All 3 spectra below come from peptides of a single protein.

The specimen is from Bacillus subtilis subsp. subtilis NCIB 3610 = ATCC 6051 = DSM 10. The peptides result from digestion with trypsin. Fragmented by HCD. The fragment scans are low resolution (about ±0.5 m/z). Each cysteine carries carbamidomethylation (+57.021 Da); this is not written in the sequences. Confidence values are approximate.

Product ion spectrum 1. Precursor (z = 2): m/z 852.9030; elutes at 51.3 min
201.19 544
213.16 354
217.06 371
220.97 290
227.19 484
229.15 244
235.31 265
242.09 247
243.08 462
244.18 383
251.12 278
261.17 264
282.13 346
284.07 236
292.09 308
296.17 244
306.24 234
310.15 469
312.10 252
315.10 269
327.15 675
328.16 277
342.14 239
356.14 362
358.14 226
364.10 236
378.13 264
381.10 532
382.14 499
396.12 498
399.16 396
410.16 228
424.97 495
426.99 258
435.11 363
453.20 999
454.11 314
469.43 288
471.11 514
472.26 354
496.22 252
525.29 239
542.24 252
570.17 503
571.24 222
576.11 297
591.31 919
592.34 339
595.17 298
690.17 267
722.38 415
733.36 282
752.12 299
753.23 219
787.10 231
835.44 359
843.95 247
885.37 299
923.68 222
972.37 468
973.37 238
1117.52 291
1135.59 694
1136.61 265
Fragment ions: 292.09 y2-H2O+, 310.15 y2+, 327.15 b3+, 364.10 y3-NH3+, 381.10 y3+, 396.12 b4-H2O+, 453.20 b5-H2O+, 454.11 b5-H2O+ 13C, 471.11 b5+, 542.24 a6+, 570.17 b6+, 571.24 b6+ 13C, 591.31 y5+, 592.34 y5+ 13C, 722.38 y6+, 733.36 b7+, 843.95 prec-H2O++, 885.37 y7+, 972.37 y8+, 973.37 y8+ 13C, 1117.52 y9-H2O+, 1135.59 y9+, 1136.61 y9+ 13C
First choice: [-17.0265]-QNTSGVYSYMPLAYK [firm, 99%]

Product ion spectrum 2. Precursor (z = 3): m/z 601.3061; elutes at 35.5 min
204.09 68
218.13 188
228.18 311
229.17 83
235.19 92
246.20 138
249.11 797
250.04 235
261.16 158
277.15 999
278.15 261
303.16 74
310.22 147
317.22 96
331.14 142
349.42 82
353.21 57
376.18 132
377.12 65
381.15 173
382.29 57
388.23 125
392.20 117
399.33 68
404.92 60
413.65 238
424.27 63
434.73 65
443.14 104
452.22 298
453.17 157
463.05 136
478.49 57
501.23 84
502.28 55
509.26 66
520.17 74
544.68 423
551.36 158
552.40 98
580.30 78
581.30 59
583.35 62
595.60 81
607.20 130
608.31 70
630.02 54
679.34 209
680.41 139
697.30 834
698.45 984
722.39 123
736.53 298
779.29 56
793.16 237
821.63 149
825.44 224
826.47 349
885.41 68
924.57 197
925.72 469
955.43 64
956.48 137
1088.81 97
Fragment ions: 204.09 y2+, 218.13 b2+, 261.16 y3+, 303.16 a3+, 331.14 b3+, 392.20 y4+, 399.33 b7++, 463.05 y5+, 520.17 y6+, 595.60 prec-H2O+++, 607.20 y7+, 630.02 y13++, 679.34 y14++, 722.39 y8+, 736.53 y15++, 779.29 b7-H2O+, 793.16 y16++ or y9+, 821.63 y17++
First choice: CGINVRPVIADSGAMGGK [firm, 99%]

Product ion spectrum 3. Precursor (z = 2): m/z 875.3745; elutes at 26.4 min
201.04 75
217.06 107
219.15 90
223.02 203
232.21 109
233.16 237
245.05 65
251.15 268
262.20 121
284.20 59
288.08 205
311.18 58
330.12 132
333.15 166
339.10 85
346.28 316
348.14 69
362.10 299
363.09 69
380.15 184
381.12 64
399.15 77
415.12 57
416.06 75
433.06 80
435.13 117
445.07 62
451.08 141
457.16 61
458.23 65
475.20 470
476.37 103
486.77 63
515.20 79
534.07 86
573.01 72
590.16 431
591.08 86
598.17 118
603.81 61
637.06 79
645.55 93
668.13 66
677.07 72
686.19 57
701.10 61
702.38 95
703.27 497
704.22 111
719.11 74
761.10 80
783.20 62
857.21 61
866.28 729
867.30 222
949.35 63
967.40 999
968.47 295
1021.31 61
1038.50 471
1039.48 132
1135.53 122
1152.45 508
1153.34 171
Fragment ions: 223.02 a2+, 232.21 y2+, 233.16 b2-H2O+, 251.15 b2+, 346.28 y3+, 362.10 b3-H2O+, 380.15 b3+, 381.12 b3+ 13C, 433.06 b4-H2O+, 451.08 b4+, 457.16 y4-H2O+, 458.23 y4-NH3+, 475.20 y4+, 476.37 y4+ 13C, 590.16 y5+, 591.08 y5+ 13C, 598.17 b5+, 703.27 y6+, 704.22 y6+ 13C, 783.20 b7+, 949.35 y8-H2O+, 967.40 y8+, 968.47 y8+ 13C, 1038.50 y9+, 1039.48 y9+ 13C, 1135.53 y10-NH3+, 1152.45 y10+, 1153.34 y10+ 13C
First choice: YSEAM[+15.9949]NATYLDENGR [firm, 99%]

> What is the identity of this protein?
Proline--tRNA ligase (proS, O31755).

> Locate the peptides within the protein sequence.
QNTSGVYSYMPLAYK (34-48), CGINVRPVIADSGAMGGK (188-205), YSEAMNATYLDENGR (418-432).

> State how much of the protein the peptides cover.
The protein has 564 residues and they cover 48 of them (9%).